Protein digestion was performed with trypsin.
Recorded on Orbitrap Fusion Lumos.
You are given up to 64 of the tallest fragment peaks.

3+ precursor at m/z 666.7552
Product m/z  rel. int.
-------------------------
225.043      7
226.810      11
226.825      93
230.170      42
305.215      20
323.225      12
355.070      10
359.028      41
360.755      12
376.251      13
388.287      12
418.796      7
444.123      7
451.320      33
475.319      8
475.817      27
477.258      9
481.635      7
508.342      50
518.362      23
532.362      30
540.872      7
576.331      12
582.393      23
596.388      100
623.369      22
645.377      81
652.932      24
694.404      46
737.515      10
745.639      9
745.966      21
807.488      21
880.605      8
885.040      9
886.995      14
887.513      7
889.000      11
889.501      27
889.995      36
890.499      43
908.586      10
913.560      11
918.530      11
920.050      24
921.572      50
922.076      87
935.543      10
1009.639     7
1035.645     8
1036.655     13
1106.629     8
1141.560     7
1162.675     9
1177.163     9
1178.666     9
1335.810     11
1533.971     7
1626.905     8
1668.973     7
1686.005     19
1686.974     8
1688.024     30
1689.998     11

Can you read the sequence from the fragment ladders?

Neutral mass 1997.244 Da (precursor m/z 666.7552, 3+).

y series | from C-terminus | start H2O + H+ (19.018):
y1 451.320: +432.302 = K(+304.21)
y2 508.342: +57.022 = G
y3 623.369: +115.027 = D
y4 694.404: +71.035 = A
y5 807.488: +113.084 = L/I
y6 935.543: +128.055 = Q
y8 1162.675: +227.132 = a gap that fits A + R, or L/I + N, or Q + V (order open)
The gap from the last y ion to the whole peptide (MH+) is 835.58, which corresponds to a gap that fits K(+304.21) + V, after taking off the terminal +304.21 (order open)

From these steps alone: [835.58 Da][227.132 Da]QLADGK[TMTpro]. Any L could be I.

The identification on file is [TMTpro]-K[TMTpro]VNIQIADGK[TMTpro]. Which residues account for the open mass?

835.58 Da is [TMTpro]-K[TMTpro]V, whose residues add up to 835.578.
227.132 Da is NI, whose residues add up to 227.127.
Total: 1997.245 Da calculated, 1997.244 Da from the precursor.

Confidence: 99%
Explained peaks:
305.22,tag ion
418.80,b2++
451.32,y1
475.82,b3++
508.34,y2
532.36,b4++
596.39,b5++
623.37,y3
652.93,b6++
694.40,y4
737.52,b1
745.97,b8++
807.49,y5
918.53,y6-NH3
935.54,y6
1162.68,y8